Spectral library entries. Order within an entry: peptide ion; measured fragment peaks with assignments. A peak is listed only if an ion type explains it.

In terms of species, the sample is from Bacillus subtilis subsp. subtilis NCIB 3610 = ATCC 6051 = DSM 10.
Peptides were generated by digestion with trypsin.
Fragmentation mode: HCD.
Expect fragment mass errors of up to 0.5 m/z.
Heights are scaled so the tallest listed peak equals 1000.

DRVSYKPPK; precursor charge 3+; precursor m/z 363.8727
BEGIN PEAKS
235.14 149 y4^2;
244.14 660 y2;
272.14 271 b2;
311.26 154 b5^2;
341.23 1000 y3;
343.22 163 a3;
371.11 136 b3;
409.72 159 y7^2;
423.95 706 b7^2;
458.13 398 b4;
459.07 141 b4 13C;
621.25 464 b5;
622.27 134 b5 13C;
749.33 266 b6;
750.31 120 b6 13C
END PEAKS
Assignment confidence: almost certain, 99%

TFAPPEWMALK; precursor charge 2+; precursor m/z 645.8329
BEGIN PEAKS
221.19 878 a2;
249.15 599 b2;
260.19 32 y2;
320.17 130 b3;
331.15 37 y3;
437.80 149 y7^2;
462.27 39 y4;
486.34 1000 y8^2;
615.25 66 a6;
648.26 71 y5;
777.32 36 y6;
874.38 381 y7;
875.44 119 y7 13C;
953.46 28 y8-H2O;
971.43 594 y8;
972.56 240 y8 13C;
1042.45 260 y9;
1043.54 126 y9 13C
END PEAKS
Assignment confidence: almost certain, 99%

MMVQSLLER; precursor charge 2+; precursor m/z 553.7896
BEGIN PEAKS
235.09 860 a2;
245.06 50 b2-H2O;
263.11 729 b2;
287.09 35 y2-NH3;
304.16 126 y2;
362.14 140 b3;
364.26 82 y6-H2O^2;
400.16 56 y3-NH3;
417.16 181 y3;
422.85 108 y7^2;
490.27 46 b4;
530.20 125 y4;
531.09 52 y4 13C;
559.18 35 b5-H2O;
560.24 47 b5-NH3;
617.20 690 y5;
618.19 170 y5 13C;
727.24 97 y6-H2O;
728.34 212 y6-NH3;
745.33 843 y6;
746.36 221 y6 13C;
844.40 1000 y7;
845.45 389 y7 13C;
975.50 262 y8;
976.53 83 y8 13C
END PEAKS
Assignment confidence: almost certain, 99%

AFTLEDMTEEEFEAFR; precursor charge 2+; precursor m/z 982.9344
BEGIN PEAKS
201.10 118 b2-H2O;
219.16 524 b2;
302.13 840 b3-H2O;
320.17 1000 b3;
322.13 180 y2;
393.16 442 y3;
415.16 318 b4-H2O;
522.21 231 y4;
544.15 138 b5-H2O;
659.29 182 b6-H2O;
669.17 316 y5;
677.45 162 b6;
798.23 238 y6;
927.38 367 y7;
1038.36 177 b9;
1056.45 333 y8;
1057.39 190 y8 13C;
1157.37 529 y9
END PEAKS
Assignment confidence: almost certain, 99%